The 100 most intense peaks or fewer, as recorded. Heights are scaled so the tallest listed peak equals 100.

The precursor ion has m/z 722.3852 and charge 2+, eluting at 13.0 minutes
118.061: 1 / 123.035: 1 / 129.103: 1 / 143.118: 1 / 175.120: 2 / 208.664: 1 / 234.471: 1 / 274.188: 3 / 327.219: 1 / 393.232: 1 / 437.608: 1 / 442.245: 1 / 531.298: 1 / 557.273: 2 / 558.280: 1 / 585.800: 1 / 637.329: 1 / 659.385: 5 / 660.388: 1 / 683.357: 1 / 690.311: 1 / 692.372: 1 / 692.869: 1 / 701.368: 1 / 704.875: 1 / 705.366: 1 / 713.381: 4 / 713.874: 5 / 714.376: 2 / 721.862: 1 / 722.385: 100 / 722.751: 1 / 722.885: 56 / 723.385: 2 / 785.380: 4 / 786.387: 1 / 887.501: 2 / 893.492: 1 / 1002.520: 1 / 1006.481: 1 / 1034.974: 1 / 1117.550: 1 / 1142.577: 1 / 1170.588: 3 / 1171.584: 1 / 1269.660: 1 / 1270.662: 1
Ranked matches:
1. AVRDDLDKAGEVR (confidence 0.99)
Modifications: none
Elemental formula: C59H102N20O22
Precursor error: +5.6 ppm
Backbone bonds with an ion: 8 of 12
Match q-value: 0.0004
Residues the ladder does not order: A1-V2, L6-D7, A9-E11
Peak assignments:
722.385 p²⁺
722.885 p²⁺ M+1
713.874 p-NH3²⁺
659.385 y6
785.380 b7
713.381 p-H2O²⁺
274.188 y2
1170.588 b11
714.376 p-NH3²⁺ M+1
557.273 b5
723.385 p²⁺ M+2
175.120 y1
887.501 y8
1171.584 b11 M+1
786.387 b7 M+1
660.388 y6 M+1
1117.550 y10
1002.520 y9
637.329 y11²⁺
1270.662 b12 M+1
143.118 a2
442.245 b4
585.800 b11²⁺
1269.660 b12
327.219 b3
531.298 y5
558.280 b5 M+1

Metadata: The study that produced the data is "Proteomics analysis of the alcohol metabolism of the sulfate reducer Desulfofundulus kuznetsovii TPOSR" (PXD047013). Sampled organism(s): Desulfofundulus sp. TPOSR. Sample conditions: strain: TPOSR (DSM 110707); genome: GCF_011393055.1; material: cells; treatment: methanol (20 mM) as electron donor; time: mid-exponential phase. Proteins were digested with trypsin. Fragment spectra were generated by HCD and measured on Orbitrap Exploris 480.